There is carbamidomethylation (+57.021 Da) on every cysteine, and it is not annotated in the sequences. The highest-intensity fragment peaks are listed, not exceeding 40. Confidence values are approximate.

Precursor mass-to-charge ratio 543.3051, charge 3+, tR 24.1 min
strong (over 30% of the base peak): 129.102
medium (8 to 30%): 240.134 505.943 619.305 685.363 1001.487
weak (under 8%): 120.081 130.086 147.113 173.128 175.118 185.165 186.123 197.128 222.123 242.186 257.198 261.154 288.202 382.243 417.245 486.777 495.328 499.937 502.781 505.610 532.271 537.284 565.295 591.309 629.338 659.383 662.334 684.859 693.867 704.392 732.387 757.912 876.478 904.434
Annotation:
m/z 175.118: y_1
m/z 288.202: y_2
m/z 417.245: y_3
m/z 532.271: y_4
m/z 619.305: y_5
m/z 732.387: y_6
m/z 904.434: y_8
m/z 1001.487: y_9
m/z 565.295: y_10++
m/z 629.338: y_11++
m/z 693.867: y_12++
m/z 757.912: y_13++
m/z 505.610: y_13+++
m/z 242.186: b_2
m/z 684.859: y_12-H2O++
m/z 382.243: b_7-H2O++
m/z 505.943: y_13+++ isotope
m/z 685.363: y_12-H2O++ isotope
Peptide call: LKEKKPGDLSDELR
Confidence: very high, 99%
Mods: none; Molecular formula: C70H122N20O24; Bond coverage: 12 of 13; Protein match: Splicing factor 3B subunit 2 (SF3B2, Q13435); Protein's organism: Homo sapiens; Observed mass: 1626.893 Da

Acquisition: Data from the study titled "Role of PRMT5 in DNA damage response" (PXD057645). The sample was prepared from Homo sapiens. Sample conditions: treatment: untreated. Digestion enzyme: trypsin. Tandem mass spectra were obtained on Orbitrap Exploris 240 by means of HCD fragmentation.